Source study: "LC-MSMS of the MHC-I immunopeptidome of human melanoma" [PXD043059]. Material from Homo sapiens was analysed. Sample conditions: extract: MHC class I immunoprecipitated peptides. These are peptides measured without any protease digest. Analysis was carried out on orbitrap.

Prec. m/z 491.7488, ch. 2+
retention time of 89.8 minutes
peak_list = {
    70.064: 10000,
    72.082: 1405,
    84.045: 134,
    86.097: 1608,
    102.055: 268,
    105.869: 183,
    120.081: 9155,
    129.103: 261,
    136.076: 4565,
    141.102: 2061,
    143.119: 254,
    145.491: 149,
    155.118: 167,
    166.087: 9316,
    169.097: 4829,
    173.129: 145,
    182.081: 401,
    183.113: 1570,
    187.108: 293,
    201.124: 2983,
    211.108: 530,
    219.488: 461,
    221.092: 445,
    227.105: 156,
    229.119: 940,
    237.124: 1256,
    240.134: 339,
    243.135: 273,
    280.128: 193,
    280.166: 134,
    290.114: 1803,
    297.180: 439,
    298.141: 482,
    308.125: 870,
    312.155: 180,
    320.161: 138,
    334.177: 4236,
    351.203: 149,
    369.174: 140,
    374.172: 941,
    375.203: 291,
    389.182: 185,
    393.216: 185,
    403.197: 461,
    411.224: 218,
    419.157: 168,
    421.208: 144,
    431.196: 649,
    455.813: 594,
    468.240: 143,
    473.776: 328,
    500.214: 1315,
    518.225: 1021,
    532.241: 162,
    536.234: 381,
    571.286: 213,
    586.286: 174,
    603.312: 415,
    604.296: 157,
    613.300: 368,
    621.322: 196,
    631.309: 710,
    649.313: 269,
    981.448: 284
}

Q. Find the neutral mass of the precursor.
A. Evaluating 2 × (m/z − 1.00728) gives 981.483 Da.

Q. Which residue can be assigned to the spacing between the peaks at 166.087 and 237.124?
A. The difference is 71.037, which corresponds to alanine (A), residue mass 71.037.

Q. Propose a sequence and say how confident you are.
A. EVYGSLPAF
ID confidence: 0.99

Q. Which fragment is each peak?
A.
- y1+, 166.087
- y2+, 237.124
- y3+, 334.177
- b2+, 229.119
- b5+, 536.234
- b2-H2O+, 211.108
- b3-H2O+, 374.172
- b4-H2O+, 431.196
- b5-H2O+, 518.225
- b6-H2O+, 631.309
- a1+, 102.055
- a2+, 201.124
- int. PA-CO, 141.102
- int. PA, 169.097
- int. YG, 221.092
- int. YGS-H2O, 290.114
- int. YGS, 308.125
- int. VYG, 320.161
- int. YGSL, 421.208
- Imm-P, 70.064
- Imm-V, 72.082
- Imm-E-H2O, 84.045
- Imm-L/I, 86.097
- Imm-F, 120.081
- Imm-Y, 136.076

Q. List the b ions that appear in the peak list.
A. b2 and b5.

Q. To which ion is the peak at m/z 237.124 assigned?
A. The peak at m/z 237.124 is y2+: the last 2 residues (AF), charge 1+.

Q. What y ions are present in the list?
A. y1, y2 and y3.